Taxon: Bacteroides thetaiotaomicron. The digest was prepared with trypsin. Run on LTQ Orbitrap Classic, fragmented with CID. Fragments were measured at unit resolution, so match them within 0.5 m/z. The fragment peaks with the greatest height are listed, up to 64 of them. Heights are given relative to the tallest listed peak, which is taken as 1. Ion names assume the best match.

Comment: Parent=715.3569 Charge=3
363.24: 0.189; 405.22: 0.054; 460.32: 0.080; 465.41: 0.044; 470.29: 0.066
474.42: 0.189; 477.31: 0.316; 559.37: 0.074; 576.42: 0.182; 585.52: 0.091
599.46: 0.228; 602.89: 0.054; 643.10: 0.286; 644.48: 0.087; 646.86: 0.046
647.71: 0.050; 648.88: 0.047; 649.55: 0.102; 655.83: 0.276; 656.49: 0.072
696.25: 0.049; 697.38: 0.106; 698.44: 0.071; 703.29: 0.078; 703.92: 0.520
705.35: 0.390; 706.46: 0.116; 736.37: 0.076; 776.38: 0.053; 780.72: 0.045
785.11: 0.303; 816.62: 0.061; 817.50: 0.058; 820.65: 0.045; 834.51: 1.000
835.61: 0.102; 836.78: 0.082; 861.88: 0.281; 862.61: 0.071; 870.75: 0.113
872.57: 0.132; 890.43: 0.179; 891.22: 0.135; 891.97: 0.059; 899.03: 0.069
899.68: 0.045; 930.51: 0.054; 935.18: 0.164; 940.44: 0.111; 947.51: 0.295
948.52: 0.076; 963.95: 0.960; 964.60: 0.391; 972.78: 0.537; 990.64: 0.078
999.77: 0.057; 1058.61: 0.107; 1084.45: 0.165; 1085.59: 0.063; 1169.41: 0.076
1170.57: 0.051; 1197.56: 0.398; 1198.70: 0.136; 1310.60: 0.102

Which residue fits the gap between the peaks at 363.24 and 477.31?
With a residue mass of 114.04, asparagine (N) matches the gap of 114.07.

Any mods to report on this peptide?
No, there is none to report.

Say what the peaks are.
- y3 +SEK, 363.24
- y4 +N, 477.31
- y5 +V, 576.42
- y6 +E, 705.35
- y8 +IE, 947.51
- y11(2+) +SGI, 602.89
- y16(2+), 870.75
- y17(2+) +G, 899.03
- y18(2+) +F, 972.78
- b4, 405.22
- b6 +PF, 649.55
- b7 +S, 736.37
- b9 +GF, 940.44
- b11 +SG, 1084.45
- b12 +I, 1197.56
- b12(2+), 599.46
- b13 +I, 1310.60
- b13(2+), 655.83
- b15(2+) +EE, 785.11
- b18(2+) +VNS, 935.18
- b19(2+) +E, 999.77
- y4-17, 460.32
- y8-17, 930.51
- b13-18(2+), 646.86
- b19-18(2+), 990.64
- y8(2+) or a5, 474.42
- y7 or b16(2+), 834.51
- y6 13C, 706.46
- y8 13C, 948.52
- b11 13C, 1085.59
- b12 13C, 1198.70

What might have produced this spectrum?
VTFGPFSGFSGIIEEVNSEK [99%]

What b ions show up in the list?
b4, b6, b7, b9, b11, b12, b13, b15, b18 and b19.

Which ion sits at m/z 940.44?
At m/z 940.44 the ion is b9, which denotes the first 9 residues (VTFGPFSGF), charge 1+.

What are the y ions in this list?
y3, y4, y5, y6, y8, y11, y16, y17 and y18.

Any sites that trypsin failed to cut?
No missed cleavages.